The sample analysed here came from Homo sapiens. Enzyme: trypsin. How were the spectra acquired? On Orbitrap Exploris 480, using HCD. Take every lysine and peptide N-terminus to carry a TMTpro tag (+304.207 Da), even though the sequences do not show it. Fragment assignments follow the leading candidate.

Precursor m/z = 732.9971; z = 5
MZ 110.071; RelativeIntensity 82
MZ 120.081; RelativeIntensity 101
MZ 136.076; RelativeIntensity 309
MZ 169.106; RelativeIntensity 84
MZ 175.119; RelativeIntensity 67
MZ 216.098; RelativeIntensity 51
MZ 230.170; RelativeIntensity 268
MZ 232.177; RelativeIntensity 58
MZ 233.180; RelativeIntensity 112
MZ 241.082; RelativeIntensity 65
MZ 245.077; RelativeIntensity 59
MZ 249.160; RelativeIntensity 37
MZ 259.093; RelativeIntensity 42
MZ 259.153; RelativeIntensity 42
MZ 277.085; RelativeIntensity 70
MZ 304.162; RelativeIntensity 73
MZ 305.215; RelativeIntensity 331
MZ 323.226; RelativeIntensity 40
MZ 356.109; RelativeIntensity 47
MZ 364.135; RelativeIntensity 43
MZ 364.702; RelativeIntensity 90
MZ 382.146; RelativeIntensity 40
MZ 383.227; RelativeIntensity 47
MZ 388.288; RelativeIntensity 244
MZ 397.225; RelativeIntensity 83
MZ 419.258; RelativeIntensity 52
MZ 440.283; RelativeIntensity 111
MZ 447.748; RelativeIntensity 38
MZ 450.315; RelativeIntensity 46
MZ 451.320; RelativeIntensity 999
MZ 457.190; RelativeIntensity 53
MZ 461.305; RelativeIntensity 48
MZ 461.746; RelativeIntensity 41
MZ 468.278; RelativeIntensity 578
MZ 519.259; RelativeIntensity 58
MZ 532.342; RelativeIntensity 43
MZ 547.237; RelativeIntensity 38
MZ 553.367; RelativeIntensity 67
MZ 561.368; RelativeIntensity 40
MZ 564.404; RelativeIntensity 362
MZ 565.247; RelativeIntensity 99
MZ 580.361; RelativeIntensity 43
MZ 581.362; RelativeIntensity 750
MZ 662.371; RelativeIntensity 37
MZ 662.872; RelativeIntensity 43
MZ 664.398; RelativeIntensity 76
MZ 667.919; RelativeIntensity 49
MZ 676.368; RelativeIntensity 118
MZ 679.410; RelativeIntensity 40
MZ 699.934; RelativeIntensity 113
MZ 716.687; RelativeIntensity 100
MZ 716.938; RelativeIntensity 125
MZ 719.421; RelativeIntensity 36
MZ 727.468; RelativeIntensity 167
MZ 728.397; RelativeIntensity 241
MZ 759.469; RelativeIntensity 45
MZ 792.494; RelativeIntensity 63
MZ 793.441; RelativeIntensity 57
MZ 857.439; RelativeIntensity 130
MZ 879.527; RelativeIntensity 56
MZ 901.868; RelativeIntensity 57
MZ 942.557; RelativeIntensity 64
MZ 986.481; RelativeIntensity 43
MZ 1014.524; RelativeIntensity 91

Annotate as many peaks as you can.
120.08,immonium F
136.08,immonium Y
216.10,SQ internal
241.08,EE-H2O internal
245.08,ED internal
259.09,EE internal
277.09,M[+15.9949]E internal
305.22,whole tag
440.28,a1+
451.32,y1+
468.28,b1+
553.37,a2+
561.37,KQ internal
564.40,y2+
581.36,b2+
664.40,b3-CH4SO+
727.47,y3+
728.40,b3+
793.44,b4-CH4SO+
857.44,b4+
942.56,y5+
986.48,b5+

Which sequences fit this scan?
YLM[+15.9949]EEDEDAYKKQFSQYIK (secure)

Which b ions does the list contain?
b1, b2, b3, b4 and b5.

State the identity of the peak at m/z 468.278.
Ion b1+ is the peak at m/z 468.278: the first residue (Y), charge 1+.

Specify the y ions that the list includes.
y1, y2, y3 and y5.

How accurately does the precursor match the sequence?
The expected m/z is 732.9981, making the error -1.3 ppm.